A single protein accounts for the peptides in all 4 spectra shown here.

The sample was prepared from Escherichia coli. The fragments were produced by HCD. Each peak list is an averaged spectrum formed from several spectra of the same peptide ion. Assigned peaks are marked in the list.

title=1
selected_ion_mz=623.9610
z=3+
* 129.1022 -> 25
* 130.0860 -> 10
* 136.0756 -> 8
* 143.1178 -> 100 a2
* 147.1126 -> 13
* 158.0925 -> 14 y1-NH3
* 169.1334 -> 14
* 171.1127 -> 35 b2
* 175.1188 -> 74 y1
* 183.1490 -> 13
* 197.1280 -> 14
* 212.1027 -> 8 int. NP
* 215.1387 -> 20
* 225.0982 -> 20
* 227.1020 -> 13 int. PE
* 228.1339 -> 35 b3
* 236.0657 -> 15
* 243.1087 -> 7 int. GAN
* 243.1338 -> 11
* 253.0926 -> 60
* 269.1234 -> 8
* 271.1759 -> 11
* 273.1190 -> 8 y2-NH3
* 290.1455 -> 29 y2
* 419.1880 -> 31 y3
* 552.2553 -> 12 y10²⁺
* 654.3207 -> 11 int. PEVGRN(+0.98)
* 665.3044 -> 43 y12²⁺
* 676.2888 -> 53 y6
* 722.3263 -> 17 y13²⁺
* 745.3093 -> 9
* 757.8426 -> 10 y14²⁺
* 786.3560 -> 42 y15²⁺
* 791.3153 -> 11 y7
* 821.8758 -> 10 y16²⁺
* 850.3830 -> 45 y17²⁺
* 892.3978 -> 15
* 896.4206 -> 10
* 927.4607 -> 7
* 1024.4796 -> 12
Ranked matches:
1. GLGAGANPEVGRN(+0.98)AADEDR, 99%

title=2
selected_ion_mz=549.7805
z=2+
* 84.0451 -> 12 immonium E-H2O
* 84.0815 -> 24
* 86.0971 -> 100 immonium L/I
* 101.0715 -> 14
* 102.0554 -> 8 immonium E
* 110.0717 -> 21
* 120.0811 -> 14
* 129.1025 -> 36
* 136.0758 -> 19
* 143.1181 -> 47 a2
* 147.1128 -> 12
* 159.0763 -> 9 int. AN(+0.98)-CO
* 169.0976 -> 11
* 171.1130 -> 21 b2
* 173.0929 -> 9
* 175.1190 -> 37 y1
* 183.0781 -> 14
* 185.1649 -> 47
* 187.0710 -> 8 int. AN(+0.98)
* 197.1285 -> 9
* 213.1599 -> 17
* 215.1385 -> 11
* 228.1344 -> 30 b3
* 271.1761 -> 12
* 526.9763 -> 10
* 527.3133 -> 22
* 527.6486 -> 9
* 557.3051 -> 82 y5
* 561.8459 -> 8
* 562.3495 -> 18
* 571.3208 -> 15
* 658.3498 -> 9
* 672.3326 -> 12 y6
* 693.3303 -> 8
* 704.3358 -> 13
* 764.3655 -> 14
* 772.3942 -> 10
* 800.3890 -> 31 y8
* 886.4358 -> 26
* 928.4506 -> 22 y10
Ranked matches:
1. GLGAGAN(+0.98)PEVGR, 99%

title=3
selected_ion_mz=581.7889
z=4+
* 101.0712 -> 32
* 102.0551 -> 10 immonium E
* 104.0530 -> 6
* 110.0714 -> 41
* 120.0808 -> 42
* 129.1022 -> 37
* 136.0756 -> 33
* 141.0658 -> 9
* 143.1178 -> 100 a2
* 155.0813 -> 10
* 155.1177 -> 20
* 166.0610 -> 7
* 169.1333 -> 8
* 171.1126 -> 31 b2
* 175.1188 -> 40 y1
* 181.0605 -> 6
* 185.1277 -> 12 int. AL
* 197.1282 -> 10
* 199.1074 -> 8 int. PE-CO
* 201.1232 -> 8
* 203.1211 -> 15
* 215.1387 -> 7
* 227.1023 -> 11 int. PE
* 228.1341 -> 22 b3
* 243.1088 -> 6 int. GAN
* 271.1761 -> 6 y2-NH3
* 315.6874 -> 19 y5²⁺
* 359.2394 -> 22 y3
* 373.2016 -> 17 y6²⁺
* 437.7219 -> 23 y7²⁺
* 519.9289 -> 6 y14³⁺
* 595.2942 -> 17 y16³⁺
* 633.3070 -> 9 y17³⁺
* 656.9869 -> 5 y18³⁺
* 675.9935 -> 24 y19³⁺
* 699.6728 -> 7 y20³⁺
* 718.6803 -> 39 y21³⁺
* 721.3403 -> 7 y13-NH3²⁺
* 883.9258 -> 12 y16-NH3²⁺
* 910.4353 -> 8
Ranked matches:
1. GLGAGANPEVGRNAADEDRDALR, 99%

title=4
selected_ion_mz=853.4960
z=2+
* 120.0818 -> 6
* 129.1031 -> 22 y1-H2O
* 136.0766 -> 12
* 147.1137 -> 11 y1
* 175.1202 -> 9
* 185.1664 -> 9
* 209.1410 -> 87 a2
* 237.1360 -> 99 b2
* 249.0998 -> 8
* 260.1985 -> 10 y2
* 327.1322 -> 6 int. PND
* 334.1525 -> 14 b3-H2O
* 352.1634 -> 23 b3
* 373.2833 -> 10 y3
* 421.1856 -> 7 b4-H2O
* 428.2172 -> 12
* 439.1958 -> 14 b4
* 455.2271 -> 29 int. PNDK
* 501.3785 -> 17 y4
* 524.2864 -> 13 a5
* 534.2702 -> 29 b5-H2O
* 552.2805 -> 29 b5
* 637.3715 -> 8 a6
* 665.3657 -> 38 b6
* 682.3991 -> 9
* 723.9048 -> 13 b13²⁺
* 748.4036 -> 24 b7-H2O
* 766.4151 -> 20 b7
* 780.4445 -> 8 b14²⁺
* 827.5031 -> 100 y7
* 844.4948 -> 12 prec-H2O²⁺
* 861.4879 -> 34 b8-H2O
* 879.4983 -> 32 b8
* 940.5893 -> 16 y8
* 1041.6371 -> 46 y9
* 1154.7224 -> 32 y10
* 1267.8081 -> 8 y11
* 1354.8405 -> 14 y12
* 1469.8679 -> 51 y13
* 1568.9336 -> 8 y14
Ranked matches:
1. HVDSLITIPNDKLLK, 99%

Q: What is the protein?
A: Cell division protein FtsZ (ftsZ, P0A9A6).

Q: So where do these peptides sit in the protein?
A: GLGAGANPEVGR (67-78), GLGAGANPEVGRNAADEDR (67-85), GLGAGANPEVGRNAADEDRDALR (67-89), HVDSLITIPNDKLLK (156-170).

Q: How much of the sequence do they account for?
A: 38 of 383 residues, which is 10%.